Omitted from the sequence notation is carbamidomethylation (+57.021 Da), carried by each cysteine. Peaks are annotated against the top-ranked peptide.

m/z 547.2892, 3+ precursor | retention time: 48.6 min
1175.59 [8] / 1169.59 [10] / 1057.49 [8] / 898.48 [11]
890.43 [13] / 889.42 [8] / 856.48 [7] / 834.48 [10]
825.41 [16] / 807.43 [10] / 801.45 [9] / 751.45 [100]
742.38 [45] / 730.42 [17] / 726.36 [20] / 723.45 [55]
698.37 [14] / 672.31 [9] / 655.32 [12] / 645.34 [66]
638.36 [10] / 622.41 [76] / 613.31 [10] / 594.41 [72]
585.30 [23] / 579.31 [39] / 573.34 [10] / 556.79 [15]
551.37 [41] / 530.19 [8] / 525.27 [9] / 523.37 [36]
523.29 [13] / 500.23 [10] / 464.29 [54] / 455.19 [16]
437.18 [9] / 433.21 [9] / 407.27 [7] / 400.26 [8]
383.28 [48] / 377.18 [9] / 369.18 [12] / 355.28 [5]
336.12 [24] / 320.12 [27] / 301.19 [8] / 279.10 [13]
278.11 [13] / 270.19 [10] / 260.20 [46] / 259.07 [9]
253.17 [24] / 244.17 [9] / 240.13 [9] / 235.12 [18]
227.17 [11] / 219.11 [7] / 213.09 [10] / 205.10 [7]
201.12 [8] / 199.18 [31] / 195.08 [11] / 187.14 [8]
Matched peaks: 260.20 y2 +LK; 407.27 y3 +F; 464.29 y4 +G; 579.31 y5 +D; 742.38 y6 +Y; 889.42 y7 +M[+15.9949]; 227.17 b2 +LL; 383.28 b3 +R; 551.37 b5 +PA; 622.41 b6 +A; 751.45 b7 +E; 898.48 b8 +M[+15.9949]; 834.48 b8-64; 1169.59 b11-64; 199.18 a2; 355.28 a3; 523.37 a5; 594.41 a6; 723.45 a7; 205.10 int. GF; 240.13 int. PAA; 270.19 int. LR; 279.10 int. YD; 320.12 int. DGF; 336.12 int. YDG; 433.21 int. DGFL
Match: LLRPAAEM[+15.9949]YDGFLK [very strong]
Backbone bonds with an ion: 10 of 13
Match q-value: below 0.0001
Taxon: Leishmania mexicana
Observed mass: 1638.846 Da

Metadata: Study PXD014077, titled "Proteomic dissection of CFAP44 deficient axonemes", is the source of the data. The analysed material came from Leishmania mexicana MHOM/GT/2001/U1103. Enzymatic digestion was performed using trypsin. Peptides were fragmented with HCD and the spectra were recorded on Q Exactive.